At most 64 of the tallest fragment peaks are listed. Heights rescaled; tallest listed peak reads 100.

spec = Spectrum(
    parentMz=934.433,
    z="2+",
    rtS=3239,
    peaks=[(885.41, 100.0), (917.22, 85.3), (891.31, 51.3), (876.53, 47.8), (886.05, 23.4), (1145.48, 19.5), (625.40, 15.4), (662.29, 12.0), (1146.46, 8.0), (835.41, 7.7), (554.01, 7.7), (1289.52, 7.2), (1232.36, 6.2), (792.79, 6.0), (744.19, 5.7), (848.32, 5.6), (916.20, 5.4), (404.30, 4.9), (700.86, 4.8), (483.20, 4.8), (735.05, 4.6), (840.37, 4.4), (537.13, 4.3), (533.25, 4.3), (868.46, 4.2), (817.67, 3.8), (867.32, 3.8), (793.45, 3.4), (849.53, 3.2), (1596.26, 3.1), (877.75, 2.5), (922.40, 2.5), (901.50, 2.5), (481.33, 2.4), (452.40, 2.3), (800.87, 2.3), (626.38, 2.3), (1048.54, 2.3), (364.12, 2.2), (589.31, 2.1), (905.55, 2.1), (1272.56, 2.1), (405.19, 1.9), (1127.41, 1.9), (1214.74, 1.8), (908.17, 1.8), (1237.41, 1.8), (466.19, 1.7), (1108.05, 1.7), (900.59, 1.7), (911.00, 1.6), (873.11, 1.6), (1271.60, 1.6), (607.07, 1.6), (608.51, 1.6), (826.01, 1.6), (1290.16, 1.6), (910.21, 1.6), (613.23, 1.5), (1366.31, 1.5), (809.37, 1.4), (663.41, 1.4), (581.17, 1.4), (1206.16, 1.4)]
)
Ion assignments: 404.30 y3, 533.25 y4, 662.29 y5, 848.32 y6, 1048.54 y8, 1145.48 y9, 1289.52 y11, 792.79 y13++, 1272.56 y11-NH3, 840.37 y14-H2O++, 481.33 b5-H3PO4, 625.40 b7-H3PO4, 835.41 b9-H3PO4, 922.40 b10-H3PO4, 885.41 parent-H3PO4++, 626.38 b7-H3PO4 isotope, 663.41 y5 isotope, 1146.46 y9 isotope
Possible identities:
  GLLS[+79.9663]QGSPLSWEETQR: 90%
  GLLSQGS[+79.9663]PLSWEETQR: 5%
Localization is not certain.
Modifications: phosphorylation on S4
Formula: C77H123N22O30P
Monoisotopic mass: 1866.8513 Da
Backbone bonds with an ion: 8 of 15
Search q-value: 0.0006
Observed mass: 1866.851 Da

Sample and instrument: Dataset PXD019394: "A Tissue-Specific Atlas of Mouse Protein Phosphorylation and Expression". The sample originates from Mus musculus. Protease used: trypsin. Which instrument and fragmentation? LTQ Orbitrap and CID. The fragment scans are low resolution (about ±0.5 m/z).